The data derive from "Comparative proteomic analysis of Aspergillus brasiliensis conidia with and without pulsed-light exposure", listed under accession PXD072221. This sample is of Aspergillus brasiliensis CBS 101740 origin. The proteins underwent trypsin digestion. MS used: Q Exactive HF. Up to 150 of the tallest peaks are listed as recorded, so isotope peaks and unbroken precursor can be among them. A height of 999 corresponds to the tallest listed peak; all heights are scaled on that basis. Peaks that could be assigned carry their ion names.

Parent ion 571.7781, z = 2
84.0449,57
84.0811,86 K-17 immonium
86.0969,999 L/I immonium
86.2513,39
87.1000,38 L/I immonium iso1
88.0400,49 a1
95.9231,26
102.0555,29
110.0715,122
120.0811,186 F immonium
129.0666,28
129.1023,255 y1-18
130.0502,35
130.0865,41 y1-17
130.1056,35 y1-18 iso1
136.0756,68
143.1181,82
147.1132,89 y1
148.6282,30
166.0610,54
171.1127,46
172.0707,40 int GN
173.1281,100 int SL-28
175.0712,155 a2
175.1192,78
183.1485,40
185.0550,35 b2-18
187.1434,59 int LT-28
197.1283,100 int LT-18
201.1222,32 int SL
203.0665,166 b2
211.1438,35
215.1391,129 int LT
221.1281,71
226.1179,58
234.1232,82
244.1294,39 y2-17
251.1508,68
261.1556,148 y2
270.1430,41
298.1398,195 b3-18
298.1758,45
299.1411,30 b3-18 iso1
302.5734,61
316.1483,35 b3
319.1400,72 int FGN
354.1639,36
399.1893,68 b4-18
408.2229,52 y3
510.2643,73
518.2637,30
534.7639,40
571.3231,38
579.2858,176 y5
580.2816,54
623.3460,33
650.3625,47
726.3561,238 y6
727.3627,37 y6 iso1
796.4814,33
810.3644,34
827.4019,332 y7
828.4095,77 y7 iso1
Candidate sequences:
1. DSLTFGNFNK (very strong, 99%)
Precursor mass error: +1.1 ppm
Explained intensity: 72%
Bonds covered: 7 of 9
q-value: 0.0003
Protein match: Peptidase S8/S53 domain-containing protein (ASPBRDRAFT_54314, A0A1L9ULD7)
Species: Aspergillus brasiliensis